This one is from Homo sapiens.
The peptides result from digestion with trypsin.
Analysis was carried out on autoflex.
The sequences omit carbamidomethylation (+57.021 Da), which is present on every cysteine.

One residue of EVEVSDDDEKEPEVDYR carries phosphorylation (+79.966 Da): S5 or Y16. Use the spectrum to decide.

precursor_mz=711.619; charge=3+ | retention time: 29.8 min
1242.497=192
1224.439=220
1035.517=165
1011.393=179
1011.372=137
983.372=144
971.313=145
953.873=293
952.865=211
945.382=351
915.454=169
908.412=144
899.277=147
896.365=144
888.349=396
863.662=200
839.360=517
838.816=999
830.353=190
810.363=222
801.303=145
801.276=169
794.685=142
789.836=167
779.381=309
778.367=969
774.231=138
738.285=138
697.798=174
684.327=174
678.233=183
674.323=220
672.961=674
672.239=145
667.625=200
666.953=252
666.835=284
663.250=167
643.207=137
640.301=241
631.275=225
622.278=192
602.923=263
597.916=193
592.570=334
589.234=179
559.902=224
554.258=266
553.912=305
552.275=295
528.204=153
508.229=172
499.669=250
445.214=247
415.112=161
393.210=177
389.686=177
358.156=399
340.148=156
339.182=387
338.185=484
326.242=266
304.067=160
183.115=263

The site is S5, that is, EVEVS[Phospho]DDDEKEPEVDYR. A modification at S5 accounts for y2 at 338.185, y4 at 552.275 and y6 at 778.367, whereas one at Y16 does not.

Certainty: 99%
Peak identities: 338.185 -> y2, 340.148 -> b3-H2O, 358.156 -> b3, 389.686 -> y6 2+, 445.214 -> y7-H2O 2+, 552.275 -> y4, 592.570 -> y14 3+, 631.275 -> y10-H2O 2+, 640.301 -> y10 2+, 678.233 -> b11 2+, 697.798 -> y11 2+, 778.367 -> y6, 789.836 -> y13-H3PO4 2+, 838.816 -> y13 2+, 839.360 -> y14-H3PO4 2+, 888.349 -> y14 2+, 952.865 -> y15 2+, 1035.517 -> y8